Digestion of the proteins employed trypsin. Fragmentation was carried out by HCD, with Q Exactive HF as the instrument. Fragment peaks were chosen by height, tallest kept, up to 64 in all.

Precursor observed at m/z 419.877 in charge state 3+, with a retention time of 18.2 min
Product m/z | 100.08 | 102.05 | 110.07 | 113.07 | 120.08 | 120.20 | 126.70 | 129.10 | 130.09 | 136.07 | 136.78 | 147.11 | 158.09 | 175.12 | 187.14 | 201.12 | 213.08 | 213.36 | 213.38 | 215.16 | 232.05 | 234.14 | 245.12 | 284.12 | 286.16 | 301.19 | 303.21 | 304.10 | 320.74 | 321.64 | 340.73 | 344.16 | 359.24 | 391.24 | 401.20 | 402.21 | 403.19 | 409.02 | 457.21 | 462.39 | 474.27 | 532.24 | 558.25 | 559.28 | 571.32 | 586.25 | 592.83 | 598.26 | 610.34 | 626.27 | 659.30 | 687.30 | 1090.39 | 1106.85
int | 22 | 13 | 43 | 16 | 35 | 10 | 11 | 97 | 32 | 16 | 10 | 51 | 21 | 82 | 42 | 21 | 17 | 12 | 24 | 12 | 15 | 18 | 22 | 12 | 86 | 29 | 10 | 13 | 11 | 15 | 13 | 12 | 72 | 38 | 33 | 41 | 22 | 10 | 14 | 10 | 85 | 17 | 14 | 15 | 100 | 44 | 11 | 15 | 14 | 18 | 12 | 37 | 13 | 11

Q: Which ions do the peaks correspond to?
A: immonium E at 102.05; a2 at 158.09; y1 at 175.12; PDA internal at 284.12; y5 2+ at 286.16; b6 2+ at 344.16; y3 at 359.24; y7 2+ at 401.20; b4 at 457.21; y4 at 474.27; y5 at 571.32; b5 at 586.25; b6 at 687.30

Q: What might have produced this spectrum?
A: ANRDETPDAIR
Probability correct: 99%

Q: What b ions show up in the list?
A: b4, b5 and b6.

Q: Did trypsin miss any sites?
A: No cut occurred after R3, so the count is 1.